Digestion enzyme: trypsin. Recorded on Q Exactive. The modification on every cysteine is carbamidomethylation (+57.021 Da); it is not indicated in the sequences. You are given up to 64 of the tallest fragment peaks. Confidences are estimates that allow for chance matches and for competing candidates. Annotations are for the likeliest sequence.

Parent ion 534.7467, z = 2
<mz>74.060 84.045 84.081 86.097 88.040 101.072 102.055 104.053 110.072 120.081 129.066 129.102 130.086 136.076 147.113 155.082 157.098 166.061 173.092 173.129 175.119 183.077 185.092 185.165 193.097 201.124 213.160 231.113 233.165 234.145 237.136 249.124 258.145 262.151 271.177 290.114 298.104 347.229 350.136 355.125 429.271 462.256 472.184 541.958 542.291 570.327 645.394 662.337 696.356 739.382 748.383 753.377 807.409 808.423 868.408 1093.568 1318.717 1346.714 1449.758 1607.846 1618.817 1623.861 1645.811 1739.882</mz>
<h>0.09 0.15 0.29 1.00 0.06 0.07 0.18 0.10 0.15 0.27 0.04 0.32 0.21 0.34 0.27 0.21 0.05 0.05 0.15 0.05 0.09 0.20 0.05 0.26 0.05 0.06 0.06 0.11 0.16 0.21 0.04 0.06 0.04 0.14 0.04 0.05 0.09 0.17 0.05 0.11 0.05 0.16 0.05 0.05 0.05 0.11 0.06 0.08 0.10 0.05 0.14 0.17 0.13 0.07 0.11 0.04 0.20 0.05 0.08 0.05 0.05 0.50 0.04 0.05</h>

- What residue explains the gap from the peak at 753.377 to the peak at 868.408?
  The residue matching the gap of 115.031 is aspartate (D), residue mass 115.027.

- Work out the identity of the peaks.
  147.113,y1 +K
234.145,y2 +S
347.229,y3 +L
462.256,y4 +D
696.356,y6 +YA
753.377,y7 +G
868.408,y8 +D
129.102,y1-H2O
130.086,y1-NH3
258.145,y5-H2O++
183.077,b2-H2O
298.104,b3-H2O
355.125,b4-H2O
102.055,a1
173.092,a2
173.129,internal LS-CO
201.124,internal LS
350.136,internal YAD
84.045,imm. E-H2O
84.081,imm. K-NH3
86.097,imm. L/I
88.040,imm. D
136.076,imm. Y

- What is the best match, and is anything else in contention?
  EADGYADLSK
Certainty: 99%
Other contenders: none

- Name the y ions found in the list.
  y1, y2, y3, y4, y6, y7 and y8.

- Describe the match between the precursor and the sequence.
  The deviation from the calculated m/z of 534.7458 is +1.6 ppm.

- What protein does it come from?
  Lysoplasmalogenase (FUT82_03465, A0A0B7GVK4, Treponema phagedenis), residues 31 to 40.

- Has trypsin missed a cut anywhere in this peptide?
  Zero missed sites.